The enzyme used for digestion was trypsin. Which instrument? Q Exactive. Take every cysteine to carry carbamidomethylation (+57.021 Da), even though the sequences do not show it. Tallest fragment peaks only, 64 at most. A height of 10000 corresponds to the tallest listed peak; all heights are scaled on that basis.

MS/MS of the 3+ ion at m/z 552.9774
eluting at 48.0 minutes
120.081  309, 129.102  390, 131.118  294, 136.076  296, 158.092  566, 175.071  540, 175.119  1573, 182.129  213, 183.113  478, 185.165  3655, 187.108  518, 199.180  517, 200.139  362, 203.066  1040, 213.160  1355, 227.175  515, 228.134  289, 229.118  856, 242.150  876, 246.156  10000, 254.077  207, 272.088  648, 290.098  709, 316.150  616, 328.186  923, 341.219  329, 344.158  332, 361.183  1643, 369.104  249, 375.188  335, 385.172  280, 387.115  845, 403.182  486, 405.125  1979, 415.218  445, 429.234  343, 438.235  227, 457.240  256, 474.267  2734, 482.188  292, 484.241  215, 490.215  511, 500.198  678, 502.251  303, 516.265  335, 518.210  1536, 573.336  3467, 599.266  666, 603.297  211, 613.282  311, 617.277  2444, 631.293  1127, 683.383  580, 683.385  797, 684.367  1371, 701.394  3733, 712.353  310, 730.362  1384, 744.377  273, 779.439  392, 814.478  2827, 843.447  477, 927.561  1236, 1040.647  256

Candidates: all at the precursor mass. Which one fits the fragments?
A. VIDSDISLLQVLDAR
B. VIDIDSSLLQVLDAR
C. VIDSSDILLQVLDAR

Selected: C, VIDSSDILLQVLDAR.

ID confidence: almost certain, 99%
Assignments:
175.119 → y1
246.156 → y2
361.183 → y3
474.267 → y4
573.336 → y5
701.394 → y6
814.478 → y7
927.561 → y8
1040.647 → y9
213.160 → b2
328.186 → b3
415.218 → b4
502.251 → b5
617.277 → b6
730.362 → b7
843.447 → b8
158.092 → y1-17
344.158 → y3-17
457.240 → y4-17
683.383 → y6-18
684.367 → y6-17
484.241 → b5-18
599.266 → b6-18
712.353 → b7-18
185.165 → a2
175.071 → internal-SS
199.180 → internal-IL-28
200.139 → internal-QV-28
203.066 → internal-DS
227.175 → internal-IL
228.134 → internal-QV
229.118 → internal-ID
242.150 → internal-LQ
272.088 → internal-DSS-18
290.098 → internal-DSS
316.150 → internal-IDS
341.219 → internal-LQV
403.182 → internal-IDSS
405.125 → internal-DSSD
429.234 → internal-SDIL